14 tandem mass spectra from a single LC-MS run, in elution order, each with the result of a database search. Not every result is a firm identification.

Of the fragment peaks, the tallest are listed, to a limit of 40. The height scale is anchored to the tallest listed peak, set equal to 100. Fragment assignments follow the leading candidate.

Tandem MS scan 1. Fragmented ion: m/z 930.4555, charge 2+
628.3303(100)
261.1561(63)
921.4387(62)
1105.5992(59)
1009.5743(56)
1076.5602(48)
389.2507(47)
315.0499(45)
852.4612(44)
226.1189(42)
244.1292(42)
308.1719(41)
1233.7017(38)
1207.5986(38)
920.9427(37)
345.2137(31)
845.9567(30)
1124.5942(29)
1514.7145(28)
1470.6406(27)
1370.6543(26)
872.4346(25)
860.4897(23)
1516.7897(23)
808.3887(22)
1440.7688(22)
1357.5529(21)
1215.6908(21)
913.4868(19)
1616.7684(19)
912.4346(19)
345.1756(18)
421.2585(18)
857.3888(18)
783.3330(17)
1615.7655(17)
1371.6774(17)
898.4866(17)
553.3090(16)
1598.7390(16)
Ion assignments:
- 261.1561: y(2) +NK
- 389.2507: y(3) +K
- 860.4897: y(8)
- 1076.5602: y(10) +SE
- 1207.5986: y(11) +M
- 1370.6543: y(12) +Y
- 1514.7145: y(14) +GS
- 1615.7655: y(15) +T
- 808.3887: y(15)++
- 872.4346: y(16)++ +K
- 244.1292: b(2) +DK
- 345.1756: b(3) +T
- 783.3330: b(7)
- 1357.5529: b(13)
- 1470.6406: b(14) +I
- 1598.7390: b(15) +K
- 226.1189: b(2)-H2O
- 920.9427: prec-H2O++
- 921.4387: prec-NH3++
- 1616.7684: y(15) isotope
Best match: DKTGSYMSETGEAIKNK with an M+1 precursor
How sure: confident, 99%
Competing matches: none close

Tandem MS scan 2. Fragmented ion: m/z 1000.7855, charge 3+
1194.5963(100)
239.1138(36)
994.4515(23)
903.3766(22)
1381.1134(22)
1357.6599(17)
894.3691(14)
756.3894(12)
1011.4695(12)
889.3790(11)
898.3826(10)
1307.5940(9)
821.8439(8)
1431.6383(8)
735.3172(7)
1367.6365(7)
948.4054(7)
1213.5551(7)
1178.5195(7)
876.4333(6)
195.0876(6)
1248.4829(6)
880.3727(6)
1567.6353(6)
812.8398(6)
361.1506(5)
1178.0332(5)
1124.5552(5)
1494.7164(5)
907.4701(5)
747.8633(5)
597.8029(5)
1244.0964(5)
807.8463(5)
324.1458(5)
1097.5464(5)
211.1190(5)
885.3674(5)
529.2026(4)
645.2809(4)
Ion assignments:
- 1097.5464: y(11)
- 1194.5963: y(12) +P
- 597.8029: y(12)++
- 1357.6599: y(13) +Y
- 1494.7164: y(14) +H
- 747.8633: y(14)++
- 876.4333: y(16)++ +KE
- 1178.0332: y(21)++
- 1213.5551: y(22)++ +A
- 1307.5940: y(24)++ +GM
- 1381.1134: y(25)++ +F
- 1431.6383: y(26)++ +T
- 239.1138: b(2) +HT
- 645.2809: b(6)
- 1248.4829: b(11)
- 821.8439: b(14)++ +KEH
- 903.3766: b(15)++ +Y
- 812.8398: b(14)-H2O++
- 894.3691: b(15)-H2O++
- 211.1190: a(2)
- 994.4515: prec-H2O+++
Best match: HTFGMATEEEDKEHYPGSTTTTTATTR with an M+1 precursor
How sure: probable, 90%
Competing matches: none close

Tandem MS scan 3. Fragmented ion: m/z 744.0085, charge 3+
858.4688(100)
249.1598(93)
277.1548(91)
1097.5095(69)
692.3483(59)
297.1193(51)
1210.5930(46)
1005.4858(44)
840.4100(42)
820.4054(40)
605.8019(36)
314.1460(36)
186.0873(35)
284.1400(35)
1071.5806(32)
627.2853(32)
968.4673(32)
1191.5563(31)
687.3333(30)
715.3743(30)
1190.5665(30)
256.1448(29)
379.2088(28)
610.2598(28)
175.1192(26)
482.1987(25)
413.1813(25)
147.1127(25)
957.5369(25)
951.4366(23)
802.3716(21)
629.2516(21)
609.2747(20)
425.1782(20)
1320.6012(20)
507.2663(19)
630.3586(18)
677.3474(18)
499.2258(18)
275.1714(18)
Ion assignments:
- 175.1192: y(1) +R
- 379.2088: y(3) +GF
- 507.2663: y(4) +Q
- 692.3483: y(6) +GQ
- 820.4054: y(7) +Q
- 1005.4858: y(9) +GQ
- 1191.5563: y(11) +GQ[Deamidated]
- 1320.6012: y(12) +E
- 802.3716: y(14)++ +PW
- 186.0873: b(2) +QG
- 314.1460: b(3) +Q
- 499.2258: b(5) +QG
- 627.2853: b(6) +Q
- 297.1193: b(3)-NH3
- 425.1782: b(4)-NH3
- 482.1987: b(5)-NH3
- 609.2747: b(6)-H2O
- 610.2598: b(6)-NH3
- 413.1813: int(PWE)
Best match: QGQQGQPWEGQ[Deamidated]GQQGQQGFR
How sure: probable, 90%
Competing matches: none close

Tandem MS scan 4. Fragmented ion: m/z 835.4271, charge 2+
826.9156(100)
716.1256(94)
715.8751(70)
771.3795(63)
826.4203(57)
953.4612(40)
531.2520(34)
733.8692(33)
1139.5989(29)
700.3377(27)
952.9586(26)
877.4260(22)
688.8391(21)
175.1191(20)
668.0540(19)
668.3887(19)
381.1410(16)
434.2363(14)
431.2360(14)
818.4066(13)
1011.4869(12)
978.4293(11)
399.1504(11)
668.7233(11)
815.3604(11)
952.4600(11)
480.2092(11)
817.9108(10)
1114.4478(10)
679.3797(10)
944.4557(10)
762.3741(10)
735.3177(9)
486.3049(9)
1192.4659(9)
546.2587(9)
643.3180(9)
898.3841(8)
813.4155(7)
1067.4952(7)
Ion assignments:
- 1139.5989: y(8)
- 531.2520: b(5)
- 688.8391: b(11)++
- 762.3741: b(12)++ +F
- 818.4066: y(6)-H2O
- 944.4557: b(8)-H2O
- 826.4203: prec-H2O++
- 826.9156: prec-NH3++
Best match: RATSN[Deamidated]RFQWVEFK
How sure: unlikely, 30%
Competing matches: none close

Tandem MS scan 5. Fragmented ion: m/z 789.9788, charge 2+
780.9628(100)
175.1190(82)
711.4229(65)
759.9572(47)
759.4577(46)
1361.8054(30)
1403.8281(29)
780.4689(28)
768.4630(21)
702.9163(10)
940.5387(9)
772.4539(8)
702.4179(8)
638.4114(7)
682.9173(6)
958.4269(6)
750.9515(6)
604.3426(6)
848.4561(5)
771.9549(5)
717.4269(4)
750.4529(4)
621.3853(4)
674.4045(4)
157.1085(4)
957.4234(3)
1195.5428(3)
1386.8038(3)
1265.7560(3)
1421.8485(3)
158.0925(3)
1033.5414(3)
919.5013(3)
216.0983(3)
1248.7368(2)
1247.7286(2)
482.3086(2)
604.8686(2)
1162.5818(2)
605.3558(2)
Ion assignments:
- 175.1190: y(1) +R
- 638.4114: y(5)
- 682.9173: y(12)++
- 940.5387: b(9)
- 1247.7286: b(12) +PPL
- 1403.8281: b(13) +R
- 702.4179: b(13)++
- 157.1085: y(1)-H2O
- 158.0925: y(1)-NH3
- 621.3853: y(5)-NH3
- 674.4045: y(12)-NH3++
- 1386.8038: b(13)-NH3
- 780.4689: prec-H2O++
- 780.9628: prec-NH3++
- 702.9163: b(13)++ isotope
- 1248.7368: b(12) isotope
Best match: VNGPFGVIRPPLRR with an M+1 precursor
How sure: likely, 75%
Competing matches: none close

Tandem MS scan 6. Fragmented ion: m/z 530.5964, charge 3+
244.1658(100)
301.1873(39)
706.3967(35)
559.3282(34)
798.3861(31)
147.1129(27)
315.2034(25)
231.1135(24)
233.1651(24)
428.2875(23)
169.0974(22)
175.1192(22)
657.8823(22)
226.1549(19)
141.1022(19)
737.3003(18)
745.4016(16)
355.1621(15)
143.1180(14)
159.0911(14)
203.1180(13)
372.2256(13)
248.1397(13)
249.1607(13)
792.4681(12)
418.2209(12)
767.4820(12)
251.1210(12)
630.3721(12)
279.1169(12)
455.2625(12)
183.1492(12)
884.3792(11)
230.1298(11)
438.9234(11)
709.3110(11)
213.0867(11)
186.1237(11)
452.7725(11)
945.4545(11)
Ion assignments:
- 147.1129: y(1) +K
- 244.1658: y(2) +P
- 315.2034: y(3) +A
- 428.2875: y(4) +L
- 559.3282: y(5) +M
- 706.3967: y(6) +F
- 884.3792: b(7)
- 226.1549: y(2)-H2O
- 279.1169: b(5)-NH3++
Best match: TDK[Carboxymethyl]NGYFFMLAPK
How sure: likely, 65%
Competing matches: none close

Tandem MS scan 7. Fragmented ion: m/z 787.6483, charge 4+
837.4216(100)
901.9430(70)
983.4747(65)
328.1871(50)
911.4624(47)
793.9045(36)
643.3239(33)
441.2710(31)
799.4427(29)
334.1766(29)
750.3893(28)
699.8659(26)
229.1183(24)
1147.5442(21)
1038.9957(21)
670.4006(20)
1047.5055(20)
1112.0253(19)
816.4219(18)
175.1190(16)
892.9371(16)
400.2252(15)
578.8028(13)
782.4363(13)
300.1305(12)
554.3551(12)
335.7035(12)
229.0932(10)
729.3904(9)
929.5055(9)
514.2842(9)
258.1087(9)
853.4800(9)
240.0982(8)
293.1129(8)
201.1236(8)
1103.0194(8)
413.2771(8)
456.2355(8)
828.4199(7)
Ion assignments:
- 175.1190: y(1) +R
- 670.4006: y(5)
- 335.7035: y(5)++
- 799.4427: y(6) +E
- 400.2252: y(6)++
- 514.2842: y(8)++ +ID
- 578.8028: y(9)++ +E
- 643.3239: y(10)++ +E
- 699.8659: y(11)++ +I
- 750.3893: y(12)++ +T
- 793.9045: y(13)++ +S
- 837.4216: y(14)++ +S
- 901.9430: y(15)++ +E
- 983.4747: y(16)++ +Y
- 1047.5055: y(17)++ +Q
- 1112.0253: y(18)++ +E
- 1147.5442: y(19)++ +A
- 229.1183: b(2) +ID
- 328.1871: b(3) +V
- 441.2710: b(4) +L
- 554.3551: b(5) +I
- 782.4363: b(7) +NN
- 853.4800: b(8) +A
- 828.4199: y(14)-H2O++
- 892.9371: y(15)-H2O++
- 1038.9957: y(17)-NH3++
- 1103.0194: y(18)-H2O++
- 201.1236: a(2)
- 413.2771: a(4)
- 229.0932: int(NN)
- 240.0982: int(EQ-H2O)
- 258.1087: int(EQ)
- 293.1129: int(YE)
- 300.1305: int(NNA)
Best match: IDVLINNAAEQYESSTIEEIDEPRLER with an M+1 precursor
How sure: confident, 98%
Competing matches: none close

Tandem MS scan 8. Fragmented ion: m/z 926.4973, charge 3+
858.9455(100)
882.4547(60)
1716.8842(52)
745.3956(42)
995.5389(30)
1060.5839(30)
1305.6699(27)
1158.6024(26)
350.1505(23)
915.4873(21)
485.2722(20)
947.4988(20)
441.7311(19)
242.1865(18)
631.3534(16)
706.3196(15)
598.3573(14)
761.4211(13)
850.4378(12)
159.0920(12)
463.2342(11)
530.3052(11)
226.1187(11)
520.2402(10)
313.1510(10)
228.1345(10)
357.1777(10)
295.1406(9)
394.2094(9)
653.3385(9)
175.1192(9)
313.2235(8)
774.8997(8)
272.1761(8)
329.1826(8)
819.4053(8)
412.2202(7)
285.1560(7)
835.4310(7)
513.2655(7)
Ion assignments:
- 175.1192: y(1) +R
- 530.3052: y(5)
- 631.3534: y(6) +T
- 745.3956: y(7) +N
- 882.4547: y(8) +H
- 441.7311: y(8)++
- 995.5389: y(9) +L
- 1158.6024: y(10) +Y
- 1305.6699: y(11) +F
- 653.3385: y(11)++
- 774.8997: y(14)++ +GSV
- 1716.8842: y(16) +PA
- 858.9455: y(16)++
- 915.4873: y(17)++ +I
- 242.1865: b(2) +LK
- 313.2235: b(3) +A
- 485.2722: b(5) +GD
- 598.3573: b(6) +I
- 761.4211: b(7) +Y
- 947.4988: b(8) +W
- 1060.5839: b(9) +I
- 850.4378: y(16)-NH3++
- 226.1187: int(PAG)
- 228.1345: int(GLG)
- 313.1510: int(PAGS)
- 329.1826: int(TGLG)
- 350.1505: int(YW)
- 357.1777: int(AGDI)
- 412.2202: int(PAGSV)
- 463.2342: int(IYW)
- 159.0920: W immonium
Best match: LKAGDIYWIPAGSVFYLHNTGLGQR with an M+1 precursor
How sure: confident, 99%
Competing matches: none close

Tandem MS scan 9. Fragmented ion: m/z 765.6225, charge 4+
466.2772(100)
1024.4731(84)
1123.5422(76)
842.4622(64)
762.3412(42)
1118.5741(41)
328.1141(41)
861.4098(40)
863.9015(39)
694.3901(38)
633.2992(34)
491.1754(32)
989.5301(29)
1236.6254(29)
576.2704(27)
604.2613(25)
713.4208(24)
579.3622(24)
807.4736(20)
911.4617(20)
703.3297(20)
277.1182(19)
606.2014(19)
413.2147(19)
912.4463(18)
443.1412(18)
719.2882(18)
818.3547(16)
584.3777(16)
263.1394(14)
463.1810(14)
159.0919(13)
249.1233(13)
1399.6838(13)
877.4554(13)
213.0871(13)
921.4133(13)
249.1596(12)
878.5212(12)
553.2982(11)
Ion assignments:
- 413.2147: y(3) +HEK
- 633.2992: y(5) +GY
- 762.3412: y(6) +E
- 861.4098: y(7) +V
- 1024.4731: y(8) +Y
- 1123.5422: y(9) +V
- 1236.6254: y(10) +I
- 1399.6838: y(11) +Y
- 863.9015: y(14)++ +PDD
- 921.4133: y(15)++ +D
- 584.3777: b(6)
- 713.4208: b(7) +E
- 842.4622: b(8) +E
- 989.5301: b(9) +F
- 1118.5741: b(10) +E
- 213.0871: int(DP)
- 249.1233: int(EF-CO)
- 263.1394: int(VY)
- 277.1182: int(EF)
- 328.1141: int(DPD)
- 443.1412: int(DPDD)
- 491.1754: int(PDDY)
- 604.2613: int(PDDYI)
- 703.3297: int(PDDYIV)
Best match: KTLLGAEEFEVDPDDYIVYVEGYHEK with an M+1 precursor
How sure: confident, 99%
Competing matches: none close

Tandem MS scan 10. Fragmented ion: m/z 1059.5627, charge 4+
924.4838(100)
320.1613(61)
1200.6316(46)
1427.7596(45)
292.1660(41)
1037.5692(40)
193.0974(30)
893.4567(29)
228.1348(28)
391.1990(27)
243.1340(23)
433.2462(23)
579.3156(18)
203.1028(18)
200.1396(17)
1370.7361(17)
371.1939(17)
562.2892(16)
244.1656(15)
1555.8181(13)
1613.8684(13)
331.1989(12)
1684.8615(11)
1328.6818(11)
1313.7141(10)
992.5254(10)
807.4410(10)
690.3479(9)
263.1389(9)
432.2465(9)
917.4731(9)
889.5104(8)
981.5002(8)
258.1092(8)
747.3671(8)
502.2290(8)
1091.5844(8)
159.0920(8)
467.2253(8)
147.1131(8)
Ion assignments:
- 147.1131: y(1) +K
- 228.1348: b(2) +QV
- 200.1396: a(2)
Best match: QVILKDYVSGFPTESDFDFTTTTVELRVPEGTNSVLVK with an M+3 precursor
How sure: unlikely, 30%
Competing matches: QVILKDYVSGFPTESDFDFTTTTVELRVPEGTN[Deamidated]SVLVK with an M+2 precursor (unlikely, 5%)
A deamidated peptide is hard to tell from a heavier isotope of the unmodified one.

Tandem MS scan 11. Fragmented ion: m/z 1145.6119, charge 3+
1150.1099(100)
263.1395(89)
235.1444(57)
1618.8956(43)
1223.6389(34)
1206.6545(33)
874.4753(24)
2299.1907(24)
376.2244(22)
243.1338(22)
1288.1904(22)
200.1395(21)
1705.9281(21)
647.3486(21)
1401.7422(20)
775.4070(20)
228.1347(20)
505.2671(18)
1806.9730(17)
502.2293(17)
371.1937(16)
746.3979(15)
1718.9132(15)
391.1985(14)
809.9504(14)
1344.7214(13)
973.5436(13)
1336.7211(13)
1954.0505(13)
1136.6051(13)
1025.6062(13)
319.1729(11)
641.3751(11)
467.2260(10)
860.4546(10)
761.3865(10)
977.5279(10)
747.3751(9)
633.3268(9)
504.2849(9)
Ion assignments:
- 319.1729: y(3) +SGR
- 647.3486: y(7)
- 775.4070: y(8) +Q
- 874.4753: y(9) +V
- 973.5436: y(10) +V
- 1223.6389: y(12) +SY
- 1336.7211: y(13) +I
- 1618.8956: y(15) +PK[Carbamidomethyl]
- 809.9504: y(15)++
- 1705.9281: y(16) +S
- 1806.9730: y(17) +T
- 1954.0505: y(18) +F
- 977.5279: y(18)++
- 1206.6545: y(22)++
- 1288.1904: y(23)++ +Y
- 1344.7214: y(24)++ +L
- 1401.7422: y(26)++ +GG
- 263.1395: b(2) +YV
- 376.2244: b(3) +I
- 505.2671: b(4) +E
- 633.3268: b(5) +Q
- 747.3751: b(7) +GG
- 860.4546: b(8) +L
- 1136.6051: b(10) +YL
- 2299.1907: b(20)
- 1150.1099: b(20)++
- 235.1444: a(2)
- 200.1395: int(VQ-CO)
- 228.1347: int(VQ)
- 243.1338: int(IE)
- 371.1937: int(IEQ)
- 391.1985: int(GGLY)
Best match: YVIEQGGLYLPTFFTSPK[Carbamidomethyl]ISYVVQGTGISGR
How sure: likely, 75%
Competing matches: none close

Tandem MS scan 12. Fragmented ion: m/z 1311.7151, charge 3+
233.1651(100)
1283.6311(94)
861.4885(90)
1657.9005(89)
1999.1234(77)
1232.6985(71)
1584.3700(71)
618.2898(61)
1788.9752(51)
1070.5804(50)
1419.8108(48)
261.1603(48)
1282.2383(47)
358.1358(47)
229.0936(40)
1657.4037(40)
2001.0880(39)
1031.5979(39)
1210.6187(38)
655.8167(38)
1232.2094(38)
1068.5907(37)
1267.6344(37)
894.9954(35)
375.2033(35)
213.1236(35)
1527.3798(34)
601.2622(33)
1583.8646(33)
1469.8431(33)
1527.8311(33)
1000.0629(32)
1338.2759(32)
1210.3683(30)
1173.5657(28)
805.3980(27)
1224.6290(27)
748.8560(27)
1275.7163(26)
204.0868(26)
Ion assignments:
- 1788.9752: y(16)
- 894.9954: y(16)++
- 1999.1234: y(18) +PI
- 1000.0629: y(18)++
- 1068.5907: y(19)++ +H
- 1232.2094: y(22)++ +TIL
- 1338.2759: y(24)++ +LV
- 1419.8108: y(25)++ +Y
- 1583.8646: y(28)++ +NDV
- 1657.4037: y(29)++ +F
- 261.1603: b(2) +FI
- 375.2033: b(3) +N
- 618.2898: b(5) +NE
- 601.2622: b(5)-NH3
- 233.1651: a(2)
- 358.1358: int(NNE)
- 1584.3700: y(28)++ isotope
- 1657.9005: y(29)++ isotope
Best match: FINNEFNDVYLVTILHPIPLEAFTLQKEEVSAVK with an M+2 precursor
How sure: likely, 65%
Competing matches: FINNEFN[Deamidated]DVYLVTILHPIPLEAFTLQKEEVSAVK with an M+1 precursor (unlikely, 25%)
A deamidated peptide is hard to tell from a heavier isotope of the unmodified one.

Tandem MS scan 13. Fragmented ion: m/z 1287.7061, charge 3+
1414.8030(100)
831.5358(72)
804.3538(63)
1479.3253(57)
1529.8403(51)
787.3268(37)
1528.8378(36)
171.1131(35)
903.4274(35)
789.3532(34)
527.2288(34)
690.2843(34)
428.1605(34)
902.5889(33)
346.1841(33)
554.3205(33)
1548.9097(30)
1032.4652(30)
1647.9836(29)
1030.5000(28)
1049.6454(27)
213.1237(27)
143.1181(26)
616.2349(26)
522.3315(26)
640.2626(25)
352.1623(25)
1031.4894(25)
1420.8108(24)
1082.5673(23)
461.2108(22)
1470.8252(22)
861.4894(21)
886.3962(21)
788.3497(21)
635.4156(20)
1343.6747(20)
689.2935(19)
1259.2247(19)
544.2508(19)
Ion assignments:
- 522.3315: y(4)
- 635.4156: y(5) +L
- 831.5358: y(7) +PV
- 1049.6454: y(9) +FA
- 1420.8108: y(12) +EEL
- 1548.9097: y(13) +K
- 1647.9836: y(14) +V
- 1259.2247: y(23)++
- 1414.8030: y(26)++ +PTI
- 1479.3253: y(27)++ +E
- 171.1131: b(2) +AV
- 804.3538: b(8)
- 903.4274: b(9) +V
- 1032.4652: b(10) +E
- 1470.8252: y(27)-NH3++
- 640.2626: b(7)-NH3
- 787.3268: b(8)-NH3
- 886.3962: b(9)-NH3
- 143.1181: a(2)
- 554.3205: int(PTIIE)
Best match: AVEGEGNFVEPTIIEISADAAVVKEELFAPVLYVLK with an M+1 precursor
How sure: probable, 90%
Competing matches: none close

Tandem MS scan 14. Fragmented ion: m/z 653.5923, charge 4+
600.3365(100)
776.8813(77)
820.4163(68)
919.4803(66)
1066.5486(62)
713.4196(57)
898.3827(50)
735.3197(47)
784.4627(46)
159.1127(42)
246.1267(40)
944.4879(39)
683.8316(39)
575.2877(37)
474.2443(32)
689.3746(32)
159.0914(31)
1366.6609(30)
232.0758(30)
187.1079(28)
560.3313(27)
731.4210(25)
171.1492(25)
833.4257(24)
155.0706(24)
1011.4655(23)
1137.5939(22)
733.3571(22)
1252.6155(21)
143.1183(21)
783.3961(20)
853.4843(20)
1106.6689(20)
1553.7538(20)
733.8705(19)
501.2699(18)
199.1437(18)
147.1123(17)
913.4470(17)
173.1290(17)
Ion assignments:
- 147.1123: y(1) +K
- 560.3313: y(4) +AWR
- 689.3746: y(5) +E
- 820.4163: y(6) +M
- 919.4803: y(7) +V
- 1066.5486: y(8) +F
- 1137.5939: y(9) +A
- 1252.6155: y(10) +D
- 1366.6609: y(11) +N
- 683.8316: y(11)++
- 733.3571: y(12)++ +V
- 776.8813: y(13)++ +S
- 833.4257: y(14)++ +I
- 913.4470: y(15)++ +C[Carbamidomethyl]
- 501.2699: b(5)
- 600.3365: b(6) +V
- 713.4196: b(7) +I
- 784.4627: b(8) +A
- 944.4879: b(9) +C[Carbamidomethyl]
- 159.1127: int(SV-CO)
- 187.1079: int(SV)
- 232.0758: int(AC[Carbamidomethyl])
- 159.0914: W immonium
Best match: SKGIDVIAC[Carbamidomethyl]ISVNDAFVMEAWRK with an M+2 precursor
How sure: confident, 99%
Competing matches: none close

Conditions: Species of origin: Arabidopsis thaliana. Sample details: strain: Columbia-0; material: germinating seeds; genotype: wild type; extract: total protein, chloroform/methanol precipitation, tryptic digest. Protease used: trypsin. Measured on Q Exactive HF (HCD).